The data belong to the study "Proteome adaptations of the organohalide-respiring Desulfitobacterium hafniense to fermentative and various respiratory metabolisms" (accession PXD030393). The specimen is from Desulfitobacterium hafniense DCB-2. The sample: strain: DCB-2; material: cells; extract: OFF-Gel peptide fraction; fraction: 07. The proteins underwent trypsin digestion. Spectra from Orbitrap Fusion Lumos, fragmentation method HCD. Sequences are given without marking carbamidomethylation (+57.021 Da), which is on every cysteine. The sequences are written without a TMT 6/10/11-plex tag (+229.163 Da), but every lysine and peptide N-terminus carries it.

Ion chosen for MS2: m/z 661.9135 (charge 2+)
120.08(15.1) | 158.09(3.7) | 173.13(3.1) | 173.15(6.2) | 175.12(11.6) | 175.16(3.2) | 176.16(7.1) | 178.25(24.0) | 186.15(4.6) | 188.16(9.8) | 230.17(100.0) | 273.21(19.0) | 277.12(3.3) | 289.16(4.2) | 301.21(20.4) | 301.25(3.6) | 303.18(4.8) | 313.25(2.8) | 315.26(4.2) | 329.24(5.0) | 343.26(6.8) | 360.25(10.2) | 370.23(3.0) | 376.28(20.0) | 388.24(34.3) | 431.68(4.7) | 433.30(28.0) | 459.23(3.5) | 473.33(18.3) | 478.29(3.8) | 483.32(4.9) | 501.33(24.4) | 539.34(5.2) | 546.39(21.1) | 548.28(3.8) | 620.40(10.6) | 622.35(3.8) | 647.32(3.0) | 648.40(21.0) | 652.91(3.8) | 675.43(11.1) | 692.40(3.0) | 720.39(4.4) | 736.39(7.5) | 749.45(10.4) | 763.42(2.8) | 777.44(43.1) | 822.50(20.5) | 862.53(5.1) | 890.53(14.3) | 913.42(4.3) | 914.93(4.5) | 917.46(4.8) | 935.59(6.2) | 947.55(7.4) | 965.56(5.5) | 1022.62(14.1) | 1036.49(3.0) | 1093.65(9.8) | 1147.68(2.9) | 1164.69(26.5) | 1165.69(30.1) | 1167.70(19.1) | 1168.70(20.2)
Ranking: {"ASLFELGK": "very strong"}
Elemental formula: C56[13C]8H105N11[15N]2O16; Calculated monoisotopic mass: 1321.8011 Da; Mass error: +8.5 ppm; Bond coverage: 7 of 7; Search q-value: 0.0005; Precursor neutral mass: 1321.812 Da; Cleavage: one end was not made by the enzyme
Fragment ions: [(376.28, "y1"), (433.30, "y2"), (546.39, "y3"), (675.43, "y4"), (822.50, "y5"), (935.59, "y6"), (1022.62, "y7"), (301.21, "b1"), (388.24, "b2"), (501.33, "b3"), (648.40, "b4"), (777.44, "b5"), (890.53, "b6"), (947.55, "b7"), (370.23, "b2-H2O"), (483.32, "b3-H2O"), (273.21, "a1"), (360.25, "a2"), (473.33, "a3"), (620.40, "a4"), (749.45, "a5"), (862.53, "a6"), (652.91, "parent-H2O²⁺"), (277.12, "int(FE)"), (120.08, "F immonium"), (230.17, "intact tag")]